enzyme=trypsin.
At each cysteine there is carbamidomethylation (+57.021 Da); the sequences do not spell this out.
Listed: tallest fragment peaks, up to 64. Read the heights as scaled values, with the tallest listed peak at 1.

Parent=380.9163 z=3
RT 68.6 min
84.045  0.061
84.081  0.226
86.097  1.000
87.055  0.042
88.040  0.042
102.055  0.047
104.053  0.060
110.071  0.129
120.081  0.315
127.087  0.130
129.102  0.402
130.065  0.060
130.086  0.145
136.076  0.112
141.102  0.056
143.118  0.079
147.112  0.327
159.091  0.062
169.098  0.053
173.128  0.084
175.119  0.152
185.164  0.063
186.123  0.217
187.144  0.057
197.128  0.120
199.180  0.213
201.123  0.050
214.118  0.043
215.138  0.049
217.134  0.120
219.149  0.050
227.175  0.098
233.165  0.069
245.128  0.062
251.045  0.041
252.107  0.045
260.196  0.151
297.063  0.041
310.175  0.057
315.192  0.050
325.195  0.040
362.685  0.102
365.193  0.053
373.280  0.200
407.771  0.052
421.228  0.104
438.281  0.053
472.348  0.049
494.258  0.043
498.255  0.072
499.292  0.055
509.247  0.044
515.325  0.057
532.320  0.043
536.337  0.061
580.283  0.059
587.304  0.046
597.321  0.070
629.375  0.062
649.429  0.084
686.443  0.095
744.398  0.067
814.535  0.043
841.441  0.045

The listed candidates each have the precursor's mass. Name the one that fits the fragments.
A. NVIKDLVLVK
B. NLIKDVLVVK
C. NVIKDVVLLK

Candidate C. The number of matched b and y ions is 5 for A, 2 for B and 9 for C.

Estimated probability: 99%
Peak annotations: 86.10 -> imm(L/I); 129.10 -> y1-H2O; 147.11 -> y1; 84.08 -> imm(K-NH3); 186.12 -> a2; 373.28 -> y3; 260.20 -> y2; 130.09 -> y1-NH3; 686.44 -> y6; 310.18 -> b3-NH3; 187.14 -> y3²⁺; 407.77 -> y7²⁺; 219.15 -> b4-H2O²⁺; 472.35 -> y4; 214.12 -> b2; 814.54 -> y7; 87.06 -> a1; 88.04 -> imm(D)